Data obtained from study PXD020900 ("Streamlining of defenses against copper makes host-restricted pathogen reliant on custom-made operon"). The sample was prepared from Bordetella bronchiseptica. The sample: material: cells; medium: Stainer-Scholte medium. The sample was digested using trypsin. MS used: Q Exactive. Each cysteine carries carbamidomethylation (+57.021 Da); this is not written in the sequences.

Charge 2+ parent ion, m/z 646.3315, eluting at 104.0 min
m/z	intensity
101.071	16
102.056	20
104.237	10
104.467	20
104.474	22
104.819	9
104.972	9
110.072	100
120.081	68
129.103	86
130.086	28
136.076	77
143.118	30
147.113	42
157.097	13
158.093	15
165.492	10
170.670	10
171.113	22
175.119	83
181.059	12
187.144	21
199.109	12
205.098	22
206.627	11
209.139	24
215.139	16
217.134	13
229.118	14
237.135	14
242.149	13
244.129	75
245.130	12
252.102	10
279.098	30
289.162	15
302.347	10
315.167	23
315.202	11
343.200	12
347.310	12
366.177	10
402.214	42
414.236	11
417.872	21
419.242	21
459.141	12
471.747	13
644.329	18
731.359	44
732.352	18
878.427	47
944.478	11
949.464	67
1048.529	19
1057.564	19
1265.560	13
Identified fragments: 110.07 [immonium H]; 120.08 [immonium F]; 158.09 [y1-NH3]; 175.12 [y1]; 244.13 [b3]; 315.20 [a4]; 343.20 [b4]; 414.24 [b5]; 644.33 [y6]; 731.36 [y7]; 878.43 [y8]; 949.46 [y9]; 1048.53 [y10]
Rank 1: SGVVAFSGAFHGR [99%]
PTMs: none | Chemical formula: C58H86N18O16 | Backbone bonds with an ion: 6 of 12 | Protein match: 4-aminobutyrate transaminase (gabT_1, A0ABR4RCY6) | Position in protein: 128-140 | Order taken from the database: S1-V3, G8-G12